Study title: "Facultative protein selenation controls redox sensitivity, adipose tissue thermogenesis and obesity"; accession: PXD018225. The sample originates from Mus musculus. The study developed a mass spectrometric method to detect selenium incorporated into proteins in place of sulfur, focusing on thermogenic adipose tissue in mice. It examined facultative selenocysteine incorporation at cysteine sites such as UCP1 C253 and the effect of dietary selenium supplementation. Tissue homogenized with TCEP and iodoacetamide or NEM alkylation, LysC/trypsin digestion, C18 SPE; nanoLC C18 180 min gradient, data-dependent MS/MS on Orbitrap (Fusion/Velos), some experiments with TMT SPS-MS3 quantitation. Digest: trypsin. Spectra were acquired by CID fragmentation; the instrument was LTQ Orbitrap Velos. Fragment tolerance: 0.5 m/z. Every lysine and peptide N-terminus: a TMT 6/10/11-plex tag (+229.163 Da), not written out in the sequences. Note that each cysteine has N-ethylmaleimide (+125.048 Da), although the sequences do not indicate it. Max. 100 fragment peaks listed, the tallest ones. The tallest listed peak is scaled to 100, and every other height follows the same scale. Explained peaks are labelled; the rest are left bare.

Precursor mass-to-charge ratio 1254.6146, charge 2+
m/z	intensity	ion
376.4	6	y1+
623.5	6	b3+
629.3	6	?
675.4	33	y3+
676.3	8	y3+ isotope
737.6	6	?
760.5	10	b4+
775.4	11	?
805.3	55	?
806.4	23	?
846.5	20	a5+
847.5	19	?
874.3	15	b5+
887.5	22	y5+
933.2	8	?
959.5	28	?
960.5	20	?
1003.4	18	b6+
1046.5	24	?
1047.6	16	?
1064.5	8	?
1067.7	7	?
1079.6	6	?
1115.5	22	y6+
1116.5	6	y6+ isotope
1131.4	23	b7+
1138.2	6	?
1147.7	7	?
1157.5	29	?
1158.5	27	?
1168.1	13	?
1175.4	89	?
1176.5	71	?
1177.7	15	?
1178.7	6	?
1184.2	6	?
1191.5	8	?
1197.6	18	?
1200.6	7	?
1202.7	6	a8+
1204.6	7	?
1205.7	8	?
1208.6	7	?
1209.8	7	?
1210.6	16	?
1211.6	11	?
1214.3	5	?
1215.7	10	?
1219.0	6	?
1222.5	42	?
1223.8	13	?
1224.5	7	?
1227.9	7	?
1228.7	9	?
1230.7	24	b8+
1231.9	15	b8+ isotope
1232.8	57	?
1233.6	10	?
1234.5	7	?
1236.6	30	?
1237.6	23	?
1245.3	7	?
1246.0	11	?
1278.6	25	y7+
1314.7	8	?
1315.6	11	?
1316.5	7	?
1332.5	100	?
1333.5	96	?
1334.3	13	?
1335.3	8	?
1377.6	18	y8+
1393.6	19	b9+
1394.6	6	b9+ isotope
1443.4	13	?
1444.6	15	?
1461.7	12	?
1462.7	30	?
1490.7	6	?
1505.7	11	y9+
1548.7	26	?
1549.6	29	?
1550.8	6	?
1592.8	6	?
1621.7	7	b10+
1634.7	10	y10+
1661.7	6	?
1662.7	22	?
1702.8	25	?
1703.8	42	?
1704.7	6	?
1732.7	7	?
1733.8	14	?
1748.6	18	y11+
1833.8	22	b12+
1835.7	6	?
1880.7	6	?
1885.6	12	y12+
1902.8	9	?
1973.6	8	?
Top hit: FVFHNEQVYCPDCAK
P(correct): 90%
Also possible: nothing close
PTMs: only the fixed ones
Formula: C109[13C]8H168N24[15N]2O31S2
Theoretical neutral mass: 2507.2019 Da
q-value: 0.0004
Source protein: Four and a half LIM domains protein 1 (Fhl1, P97447)
Residues: 264-278
Taxon: Mus musculus
Measured neutral mass: 2507.215 Da
Stretches of unproven order: F1-F3, P11-D12, C13-A14